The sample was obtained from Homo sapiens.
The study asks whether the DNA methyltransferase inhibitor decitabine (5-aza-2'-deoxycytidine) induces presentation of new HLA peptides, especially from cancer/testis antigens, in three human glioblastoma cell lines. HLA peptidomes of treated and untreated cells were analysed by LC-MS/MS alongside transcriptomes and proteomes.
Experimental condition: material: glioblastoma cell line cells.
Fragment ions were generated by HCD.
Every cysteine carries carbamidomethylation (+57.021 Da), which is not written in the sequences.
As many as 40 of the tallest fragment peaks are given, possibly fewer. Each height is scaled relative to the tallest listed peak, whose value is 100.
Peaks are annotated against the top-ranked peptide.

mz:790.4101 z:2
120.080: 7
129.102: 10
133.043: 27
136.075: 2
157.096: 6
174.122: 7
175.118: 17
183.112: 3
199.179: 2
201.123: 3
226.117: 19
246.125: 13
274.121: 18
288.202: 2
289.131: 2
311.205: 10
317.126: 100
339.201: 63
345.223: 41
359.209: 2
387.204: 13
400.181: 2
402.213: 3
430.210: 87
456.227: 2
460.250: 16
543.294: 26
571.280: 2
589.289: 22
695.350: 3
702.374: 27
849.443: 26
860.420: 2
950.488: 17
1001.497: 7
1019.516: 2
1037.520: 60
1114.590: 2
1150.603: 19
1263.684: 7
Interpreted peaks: 175.12 (y1 +R), 288.20 (y2 +I), 345.22 (y3 +G), 460.25 (y4 +D), 589.29 (y5 +E), 702.37 (y6 +L), 849.44 (y7 +F), 950.49 (y8 +T), 1037.52 (y9 +S), 1150.60 (y10 +I), 1263.68 (y11 +L), 157.10 (b1 +[Carbamyl]-L), 317.13 (b2 +C), 430.21 (b3 +L), 543.29 (b4 +I), 571.28 (y5-H2O), 1019.52 (y9-H2O), 129.10 (a1), 289.13 (a2), 402.21 (a3), 183.11 (int(IS-H2O)), 201.12 (int(IS)), 246.13 (int(CL-CO)), 274.12 (int(CL)), 387.20 (int(CLI)), 120.08 (imm(F)), 133.04 (imm(C(cam)))
Match: [Carbamyl]-LCLISTFLEDGIR (99%)
PTMs: carbamylation on the N-terminus; Calculated monoisotopic mass: 1578.8076 Da; Error: -1.2 ppm; Share of listed intensity explained: 82%; Bond coverage: 12 of 12; Measured neutral mass: 1578.806 Da; Residues whose order the peaks leave open: none